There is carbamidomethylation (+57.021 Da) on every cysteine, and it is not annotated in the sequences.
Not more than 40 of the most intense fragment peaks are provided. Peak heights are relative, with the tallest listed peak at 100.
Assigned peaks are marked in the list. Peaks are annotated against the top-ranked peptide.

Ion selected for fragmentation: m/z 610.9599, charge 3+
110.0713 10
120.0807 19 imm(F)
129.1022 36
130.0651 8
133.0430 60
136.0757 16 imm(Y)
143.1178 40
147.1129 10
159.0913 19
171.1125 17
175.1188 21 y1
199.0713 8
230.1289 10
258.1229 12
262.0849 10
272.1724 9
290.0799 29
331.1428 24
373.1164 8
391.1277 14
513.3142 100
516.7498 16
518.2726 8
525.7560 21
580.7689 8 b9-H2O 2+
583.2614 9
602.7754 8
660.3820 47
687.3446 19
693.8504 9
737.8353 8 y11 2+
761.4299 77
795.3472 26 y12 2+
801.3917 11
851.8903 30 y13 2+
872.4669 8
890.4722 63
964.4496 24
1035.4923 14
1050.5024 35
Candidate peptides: {"KLDEMREEFDSYLR": "highly likely"}
Elemental formula: C79H123N21O27S | Theoretical neutral mass: 1829.8618 Da | Precursor mass error: -2.1 ppm | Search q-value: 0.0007 | Precursor neutral mass: 1829.858 Da | Residues the ladder does not order: E4-L13
Probable co-eluting peptide: GLCETFPQIR/2 at m/z 610.81, with b2 171.11, b3 331.14, y4 513.31, y5 660.38, y6 761.43, y7 890.47, y8 1050.50

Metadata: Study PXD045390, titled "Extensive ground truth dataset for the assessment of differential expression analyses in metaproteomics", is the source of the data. The sample was digested using trypsin. Instrument: Orbitrap Exploris 480, HCD.